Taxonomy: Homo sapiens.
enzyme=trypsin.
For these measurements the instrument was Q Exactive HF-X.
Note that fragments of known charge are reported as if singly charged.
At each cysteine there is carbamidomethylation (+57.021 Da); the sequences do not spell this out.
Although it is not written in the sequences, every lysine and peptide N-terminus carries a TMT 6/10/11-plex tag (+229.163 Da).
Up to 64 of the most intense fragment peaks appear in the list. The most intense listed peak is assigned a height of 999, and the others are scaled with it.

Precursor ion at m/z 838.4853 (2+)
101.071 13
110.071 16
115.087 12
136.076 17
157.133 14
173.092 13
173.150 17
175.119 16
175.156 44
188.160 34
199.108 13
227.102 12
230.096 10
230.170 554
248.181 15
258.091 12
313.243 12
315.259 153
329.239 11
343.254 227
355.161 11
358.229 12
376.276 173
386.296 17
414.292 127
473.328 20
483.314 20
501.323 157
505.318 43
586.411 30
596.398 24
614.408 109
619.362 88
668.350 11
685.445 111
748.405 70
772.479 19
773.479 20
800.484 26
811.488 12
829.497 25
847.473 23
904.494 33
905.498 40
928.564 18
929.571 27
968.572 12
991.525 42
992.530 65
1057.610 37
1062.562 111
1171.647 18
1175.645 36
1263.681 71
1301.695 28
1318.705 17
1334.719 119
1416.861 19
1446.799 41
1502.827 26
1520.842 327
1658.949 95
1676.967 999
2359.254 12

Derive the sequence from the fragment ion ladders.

The neutral mass is 1674.956 Da for the 2+ precursor at m/z 838.4853.

Reading from the C-terminal end, the y series starts at water plus a proton (19.018):
y1 376.276: +357.258 = K(+229.16)
y2 505.318: +129.042 = E
y3 619.362: +114.044 = N
y4 748.405: +129.043 = E
y5 847.473: +99.068 = V
y6 904.494: +57.021 = G
y7 991.525: +87.031 = S
y8 1062.562: +71.037 = A
y9 1175.645: +113.083 = L/I
The whole peptide (MH+) lies 500.32 above the last y ion, matching an unread stretch

b ladder as read from the N-terminus, with a proton (1.007) as the base:
b1 343.254: +342.247 = L/I with the terminal +229.16
b2 414.292: +71.038 = A
b3 501.323: +87.031 = S
b4 614.408: +113.085 = L/I
b5 685.445: +71.037 = A
b6 772.479: +87.034 = S
b7 829.497: +57.018 = G
b8 928.564: +99.067 = V
b9 1057.610: +129.046 = E
b10 1171.647: +114.037 = N
Mass difference, last b ion to MH+ minus H2O: 486.31 = a gap that may be E + K(+229.16) (this step gives no order)

For the matched peptide, IASLASGVENEK, the calculated mass is 1674.956 Da. The steps do not tell L from I, so the letters chosen there are not shown by the ladders.

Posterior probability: 99%
Peak identities:
intact tag	230.170
a1	315.259
b1	343.254
y1	376.276
a2	386.296
b2	414.292
a3	473.328
b3-H2O	483.314
b3	501.323
y2	505.318
a4	586.411
b4-H2O	596.398
b4	614.408
y3	619.362
b5	685.445
y4	748.405
b6	772.479
b7-H2O	811.488
b7	829.497
y5	847.473
y6	904.494
b8	928.564
y7	991.525
b9	1057.610
y8	1062.562
b10	1171.647
y9	1175.645